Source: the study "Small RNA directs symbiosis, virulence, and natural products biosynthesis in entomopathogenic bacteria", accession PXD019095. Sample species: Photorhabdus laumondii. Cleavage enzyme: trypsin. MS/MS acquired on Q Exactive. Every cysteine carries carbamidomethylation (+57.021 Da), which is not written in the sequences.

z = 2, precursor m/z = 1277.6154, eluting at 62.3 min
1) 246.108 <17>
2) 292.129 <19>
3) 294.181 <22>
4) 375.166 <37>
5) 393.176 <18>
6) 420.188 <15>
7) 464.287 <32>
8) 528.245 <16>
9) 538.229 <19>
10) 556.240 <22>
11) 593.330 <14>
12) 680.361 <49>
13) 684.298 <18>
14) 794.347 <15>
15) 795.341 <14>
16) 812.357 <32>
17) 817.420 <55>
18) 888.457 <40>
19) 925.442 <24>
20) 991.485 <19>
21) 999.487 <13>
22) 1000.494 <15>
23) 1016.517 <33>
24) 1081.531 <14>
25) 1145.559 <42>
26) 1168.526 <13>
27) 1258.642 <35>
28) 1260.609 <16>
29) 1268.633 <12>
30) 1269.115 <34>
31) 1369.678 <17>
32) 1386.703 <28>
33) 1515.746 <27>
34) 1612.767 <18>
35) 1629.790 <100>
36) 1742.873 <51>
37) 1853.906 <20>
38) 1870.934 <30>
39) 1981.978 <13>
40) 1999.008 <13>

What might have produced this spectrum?
SASFYQQINEQLEQAHSEGLFK (prob. 0.99)

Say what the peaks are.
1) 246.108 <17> [b3]
2) 292.129 <19> [internal YQ]
3) 294.181 <22> [y2]
4) 375.166 <37> [b4-18]
5) 393.176 <18> [b4]
6) 420.188 <15> [internal YQQ]
7) 464.287 <32> [y4]
8) 528.245 <16> [a5]
9) 538.229 <19> [b5-18]
10) 556.240 <22> [b5]
11) 593.330 <14> [y5]
12) 680.361 <49> [y6]
13) 684.298 <18> [b6]
14) 794.347 <15> [b7-18]
15) 795.341 <14> [b7-18 isotope]
16) 812.357 <32> [b7]
17) 817.420 <55> [y7]
18) 888.457 <40> [y8]
19) 925.442 <24> [b8]
20) 991.485 <19> [y17-17^2+]
21) 999.487 <13> [y9-17]
22) 1000.494 <15> [y9-17 isotope]
23) 1016.517 <33> [y9]
24) 1081.531 <14> [y18^2+]
25) 1145.559 <42> [y10]
26) 1168.526 <13> [b10]
27) 1258.642 <35> [y11]
28) 1260.609 <16> [?]
29) 1268.633 <12> [?]
30) 1269.115 <34> [?]
31) 1369.678 <17> [y12-17]
32) 1386.703 <28> [y12]
33) 1515.746 <27> [y13]
34) 1612.767 <18> [y14-17]
35) 1629.790 <100> [y14]
36) 1742.873 <51> [y15]
37) 1853.906 <20> [y16-17]
38) 1870.934 <30> [y16]
39) 1981.978 <13> [y17-17]
40) 1999.008 <13> [?]

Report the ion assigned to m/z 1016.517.
The peak at m/z 1016.517 is y9: the last 9 residues (QAHSEGLFK), charge 1+.

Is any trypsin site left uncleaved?
None.

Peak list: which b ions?
b3, b4, b5, b6, b7, b8 and b10.

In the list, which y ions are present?
y2, y4, y5, y6, y7, y8, y9, y10, y11, y12, y13, y14, y15, y16 and y18.